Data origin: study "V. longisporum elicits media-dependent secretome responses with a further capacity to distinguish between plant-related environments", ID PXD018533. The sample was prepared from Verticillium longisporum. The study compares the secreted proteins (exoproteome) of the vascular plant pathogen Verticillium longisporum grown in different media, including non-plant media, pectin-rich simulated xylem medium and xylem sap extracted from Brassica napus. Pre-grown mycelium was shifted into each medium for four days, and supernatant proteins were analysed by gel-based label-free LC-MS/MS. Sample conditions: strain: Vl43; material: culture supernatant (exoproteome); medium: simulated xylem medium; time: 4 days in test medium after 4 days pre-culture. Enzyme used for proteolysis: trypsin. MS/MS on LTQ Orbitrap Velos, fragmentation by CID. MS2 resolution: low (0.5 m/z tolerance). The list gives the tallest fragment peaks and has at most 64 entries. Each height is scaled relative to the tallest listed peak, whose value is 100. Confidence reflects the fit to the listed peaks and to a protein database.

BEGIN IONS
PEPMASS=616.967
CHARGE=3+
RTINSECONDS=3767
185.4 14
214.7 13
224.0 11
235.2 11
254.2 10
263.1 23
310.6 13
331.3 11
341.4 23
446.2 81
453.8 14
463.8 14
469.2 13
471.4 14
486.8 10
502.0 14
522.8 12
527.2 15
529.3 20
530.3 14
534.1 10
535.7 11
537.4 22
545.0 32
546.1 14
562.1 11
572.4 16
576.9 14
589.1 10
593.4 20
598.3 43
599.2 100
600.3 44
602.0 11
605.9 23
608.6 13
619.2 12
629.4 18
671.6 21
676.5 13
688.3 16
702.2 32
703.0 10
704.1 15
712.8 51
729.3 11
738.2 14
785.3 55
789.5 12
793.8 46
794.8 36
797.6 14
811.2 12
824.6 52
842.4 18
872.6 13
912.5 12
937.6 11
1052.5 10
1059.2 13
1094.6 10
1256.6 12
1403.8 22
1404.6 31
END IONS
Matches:
* YVYPPFGIDFGFPDKS 0.99
Mods: none
Elemental formula: C92H121N17O24
Share of listed intensity explained: 34%
Neutral mass: 1847.879 Da
Fragment annotation:
* 235.2 = a2
* 263.1 = b2
* 331.3 = y3-H2O
* 446.2 = y4
* 469.2 = b8²⁺
* 527.2 = b9²⁺
* 593.4 = y5
* 702.2 = b12²⁺
* 712.8 = y13²⁺
* 793.8 = y14²⁺
* 797.6 = y7
* 824.6 = b7
* 872.6 = b15²⁺
* 912.5 = y8
* 937.6 = b8
* 1052.5 = b9
* 1256.6 = b11
* 1403.8 = b12